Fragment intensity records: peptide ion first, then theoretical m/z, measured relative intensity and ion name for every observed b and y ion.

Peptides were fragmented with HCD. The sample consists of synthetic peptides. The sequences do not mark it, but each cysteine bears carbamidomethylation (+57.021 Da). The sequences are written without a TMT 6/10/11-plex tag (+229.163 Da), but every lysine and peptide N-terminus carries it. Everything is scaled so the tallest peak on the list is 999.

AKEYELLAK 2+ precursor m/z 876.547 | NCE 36
301.207 (220) b1,
376.276 (999) y1,
447.313 (809) y2,
475.789 (30) b4^2,
540.310 (230) b5^2,
560.397 (420) y3,
596.853 (330) b6^2,
653.395 (260) b7^2,
658.465 (380) b2,
673.481 (460) y4,
688.913 (120) b8^2,
726.447 (340) y8^2,
787.508 (549) b3,
802.524 (240) y5,
950.571 (270) b4,
965.587 (410) y6,
1079.614 (939) b5,
1094.630 (280) y7,
1192.698 (789) b6,
1305.782 (769) b7,
1376.819 (529) b8,
1451.887 (130) y8

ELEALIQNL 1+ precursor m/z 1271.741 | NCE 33
359.213 (160) b1,
374.203 (10) y3,
472.297 (150) b2,
601.339 (470) b3,
672.377 (769) b4,
785.461 (999) b5,
898.545 (490) b6,
1026.603 (200) b7,
1140.646 (90) b8

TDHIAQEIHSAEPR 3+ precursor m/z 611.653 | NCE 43
175.119 (270) y1,
272.172 (969) y2,
292.156 (350) b3^2,
331.218 (60) b1,
348.698 (120) b4^2,
384.216 (180) b5^2,
401.214 (30) y3,
446.245 (859) b2,
448.245 (120) b6^2,
472.251 (70) y4,
512.767 (110) b7^2,
559.283 (360) y5,
569.286 (20) y10^2,
583.304 (999) b3,
767.425 (150) b5,
809.426 (110) y7,
895.484 (60) b6,
938.469 (70) y8,
1024.526 (70) b7,
1066.528 (30) y9,
1137.565 (70) y10

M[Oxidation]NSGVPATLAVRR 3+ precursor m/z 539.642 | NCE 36
175.119 (500) y1,
251.166 (40) y4^2,
307.708 (70) y5^2,
331.220 (20) y2,
358.232 (100) y6^2,
377.206 (30) b1,
393.751 (20) y7^2,
430.288 (70) y3,
442.277 (999) y8^2,
491.249 (30) b2,
491.811 (20) y9^2,
501.326 (180) y4,
520.322 (40) y10^2,
563.838 (50) y11^2,
578.281 (40) b3,
614.410 (120) y5,
620.860 (170) y12^2,
635.302 (400) b4,
715.457 (130) y6,
721.903 (60) b12^2,
734.370 (410) b5,
786.494 (100) y7,
883.547 (310) y8,
902.460 (20) b7,
1003.508 (30) b8,
1240.712 (20) y12

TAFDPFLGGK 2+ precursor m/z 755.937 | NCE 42
331.218 (679) b1,
376.276 (220) y1,
402.255 (579) b2,
433.297 (240) y2,
490.319 (569) y3,
549.323 (230) b3,
603.403 (260) y4,
664.350 (999) b4,
750.471 (90) y5,
761.403 (40) b5,
847.524 (629) y6,
908.472 (70) b6,
962.551 (50) y7,
1021.556 (30) b7,
1078.577 (10) b8,
1109.619 (20) y8,
1180.656 (20) y9

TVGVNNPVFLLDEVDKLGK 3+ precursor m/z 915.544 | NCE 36
331.218 (310) b1,
376.276 (170) y1,
430.286 (260) b2,
433.297 (340) y2,
452.323 (799) y4^2,
487.308 (300) b3,
509.837 (90) y5^2,
546.381 (210) y3,
559.371 (170) y6^2,
586.376 (320) b4,
623.892 (480) y7^2,
681.406 (100) y8^2,
700.419 (370) b5,
737.948 (110) y9^2,
794.490 (110) y10^2,
814.462 (999) b6,
868.024 (170) y11^2,
903.639 (230) y4,
911.515 (60) b7,
917.558 (30) y12^2,
966.085 (270) y13^2,
1010.583 (240) b8,
1018.666 (210) y5,
1023.106 (60) y14^2,
1080.127 (70) y15^2,
1100.125 (90) b16^2,
1117.734 (100) y6,
1129.662 (70) y16^2,
1156.667 (70) b17^2,
1157.652 (160) b9,
1158.172 (70) y17^2,
1185.178 (20) b18^2,
1207.707 (50) y18^2,
1246.777 (100) y7,
1270.736 (90) b10,
1361.804 (250) y8,
1383.820 (30) b11,
1474.888 (180) y9,
1498.847 (90) b12,
1587.972 (90) y10,
1627.889 (20) b13,
1726.958 (10) b14,
1735.041 (100) y11,
1834.109 (10) y12,
1841.985 (40) b15,
1931.162 (30) y13

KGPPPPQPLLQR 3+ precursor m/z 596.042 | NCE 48
175.119 (190) y1,
294.218 (180) b1^2,
303.178 (50) y2,
322.728 (999) b2^2,
371.255 (529) b3^2,
416.262 (40) y3,
419.781 (50) b4^2,
468.308 (10) b5^2,
474.785 (10) y8^2,
529.346 (30) y4,
580.863 (70) b7^2,
587.428 (70) b1,
626.398 (160) y5,
644.450 (60) b2,
754.457 (20) y6,
851.510 (120) y7,
948.562 (80) y8,
1045.615 (40) y9,
1142.668 (10) y10,
1199.690 (20) y11

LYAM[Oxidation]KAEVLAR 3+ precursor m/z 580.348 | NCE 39
175.119 (999) y1,
246.156 (70) y2,
343.254 (529) b1,
359.240 (70) y3,
458.309 (300) y4,
506.318 (260) b2,
508.327 (190) y7^2,
541.328 (100) b5^2,
576.846 (70) b6^2,
577.355 (210) b3,
581.844 (40) y8^2,
587.351 (70) y5,
641.367 (260) b7^2,
658.388 (210) y6,
690.902 (150) b8^2,
747.444 (70) b9^2,
782.962 (40) b10^2

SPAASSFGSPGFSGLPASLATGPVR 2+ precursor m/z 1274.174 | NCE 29
317.202 (571) b1,
485.292 (143) b3,
556.329 (285) b4,
643.361 (285) b5,
730.393 (285) b6,
877.462 (285) b7,
934.483 (285) b8,
968.552 (714) y10,
1021.515 (856) b9,
1116.076 (285) y24^2,
1138.658 (143) y12,
1225.690 (285) y13,
1526.833 (999) y16,
1579.795 (285) b15,
1613.865 (143) y17,
1670.886 (285) y18

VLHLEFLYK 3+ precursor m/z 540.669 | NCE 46
290.194 (400) b3^2,
329.239 (450) b1,
346.736 (60) b4^2,
376.276 (250) y1,
411.258 (80) b5^2,
442.323 (999) b2,
484.792 (10) b6^2,
539.339 (330) y2,
579.382 (460) b3,
652.423 (100) y3,
692.466 (30) b4,
799.492 (60) y4,
821.508 (20) b5,
928.534 (20) y5

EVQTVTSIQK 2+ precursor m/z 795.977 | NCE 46
359.213 (999) b1,
376.276 (220) y1,
458.281 (390) b2,
504.334 (150) y2,
586.340 (450) b3,
617.418 (50) y3,
687.387 (260) b4,
704.450 (60) y4,
786.456 (90) b5,
805.498 (50) y5,
887.504 (60) b6,
974.536 (20) b7

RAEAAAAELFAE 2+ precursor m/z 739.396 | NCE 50
148.060 (669) y1,
219.098 (270) y2,
400.235 (999) b6^2,
435.753 (410) b7^2,
457.308 (50) b2,
500.275 (180) b8^2,
586.351 (170) b3,
657.388 (120) b4,
728.425 (230) b5,
799.462 (260) b6,
870.500 (150) b7,
999.542 (180) b8

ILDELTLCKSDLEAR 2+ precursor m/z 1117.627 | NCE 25
175.119 (200) y1,
246.156 (440) y2,
343.254 (180) b1,
375.199 (100) y3,
456.338 (180) b2,
488.283 (989) y4,
571.365 (639) b3,
603.310 (70) y5,
700.408 (180) b4,
767.927 (90) y11^2,
813.492 (130) b5,
832.448 (999) y12^2,
914.540 (80) b6,
946.503 (90) y14^2,
1027.624 (160) b7,
1187.654 (60) b8,
1207.630 (200) y8,
1320.714 (140) y9,
1421.762 (70) y10,
1534.846 (70) y11,
1746.971 (410) b11,
1778.916 (70) y13,
1989.098 (100) b13

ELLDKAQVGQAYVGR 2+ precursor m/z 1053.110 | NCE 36
175.119 (210) y1,
232.140 (140) y2,
331.209 (200) y3,
359.213 (450) b1,
472.297 (360) b2,
494.272 (100) y4,
565.309 (120) y5,
585.381 (180) b3,
628.884 (140) b7^2,
678.419 (100) b8^2,
693.368 (50) y6,
700.408 (639) b4,
703.409 (999) y11^2,
706.929 (70) b9^2,
750.389 (280) y7,
760.923 (80) y12^2,
770.959 (220) b10^2,
806.477 (290) b11^2,
817.465 (70) y13^2,
849.458 (150) y8,
874.007 (300) y14^2,
888.009 (200) b12^2,
937.543 (100) b13^2,
966.054 (100) b14^2,
977.516 (160) y9,
1048.553 (240) y10,
1057.666 (160) b5,
1128.703 (130) b6,
1256.761 (190) b7,
1355.830 (80) b8,
1405.811 (430) y11,
1412.851 (20) b9,
1520.838 (130) y12,
1540.910 (50) b10,
1611.947 (30) b11,
1633.922 (100) y13,
1747.006 (70) y14,
1775.010 (30) b12